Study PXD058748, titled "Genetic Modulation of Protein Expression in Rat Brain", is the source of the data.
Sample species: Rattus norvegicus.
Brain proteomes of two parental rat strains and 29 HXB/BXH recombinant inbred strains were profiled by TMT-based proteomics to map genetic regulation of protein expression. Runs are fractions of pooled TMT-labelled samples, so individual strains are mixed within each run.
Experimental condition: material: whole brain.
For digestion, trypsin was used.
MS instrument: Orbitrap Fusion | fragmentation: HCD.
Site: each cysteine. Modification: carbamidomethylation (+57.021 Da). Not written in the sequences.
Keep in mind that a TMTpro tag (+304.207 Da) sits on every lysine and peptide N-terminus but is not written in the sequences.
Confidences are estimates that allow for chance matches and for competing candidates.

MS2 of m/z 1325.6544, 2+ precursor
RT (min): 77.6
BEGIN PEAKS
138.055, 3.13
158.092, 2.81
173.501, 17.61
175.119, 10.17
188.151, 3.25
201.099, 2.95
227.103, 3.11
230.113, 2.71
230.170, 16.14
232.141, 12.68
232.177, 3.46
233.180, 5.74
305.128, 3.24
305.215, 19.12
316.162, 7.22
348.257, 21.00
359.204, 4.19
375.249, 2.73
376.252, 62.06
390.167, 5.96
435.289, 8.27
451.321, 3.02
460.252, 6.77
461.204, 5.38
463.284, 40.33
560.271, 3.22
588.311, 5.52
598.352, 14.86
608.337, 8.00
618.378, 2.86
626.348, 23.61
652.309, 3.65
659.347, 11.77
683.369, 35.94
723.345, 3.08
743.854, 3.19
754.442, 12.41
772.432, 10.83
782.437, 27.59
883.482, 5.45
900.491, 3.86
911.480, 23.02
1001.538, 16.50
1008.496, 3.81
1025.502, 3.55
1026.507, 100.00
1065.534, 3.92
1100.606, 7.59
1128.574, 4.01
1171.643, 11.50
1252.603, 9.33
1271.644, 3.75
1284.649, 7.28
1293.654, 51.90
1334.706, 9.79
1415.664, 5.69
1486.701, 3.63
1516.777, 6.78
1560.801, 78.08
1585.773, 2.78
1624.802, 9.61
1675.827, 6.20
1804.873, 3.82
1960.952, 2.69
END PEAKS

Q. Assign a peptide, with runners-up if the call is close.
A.
1) ASYGVEDPEYAVTQLAQTTM(ox)R, probability 99%

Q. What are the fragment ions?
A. y1-NH3 (158.092), y1 (175.119), PE internal (227.103), TQ internal (230.113), y2-NH3 (305.128), tag ion (305.215), a1 (348.257), y3-CH4SO (359.204), b1 (376.252), PEY internal (390.167), a2 (435.289), y4-CH4SO (460.252), PEYA internal (461.204), b2 (463.284), PEYAV internal (560.271), y5-CH4SO (588.311), a3 (598.352), b3-H2O (608.337), b3 (626.348), y5 (652.309), y6-CH4SO (659.347), b4 (683.369), y6 (723.345), a5 (754.442), y7-CH4SO (772.432), b5 (782.437), a6 (883.482), y8-CH4SO (900.491), b6 (911.480), y9-CH4SO (1001.538), b7-H2O (1008.496), b7 (1026.507), y9 (1065.534), y10-CH4SO (1100.606), y11-CH4SO (1171.643), b9 (1252.603), p-CH4SO 2+ (1293.654), y12-CH4SO (1334.706), b10 (1415.664), b11 (1486.701), y14-CH4SO (1560.801), b12 (1585.773), y14 (1624.802), y15-CH4SO (1675.827), y16-CH4SO (1804.873), y18-CH4SO (1960.952)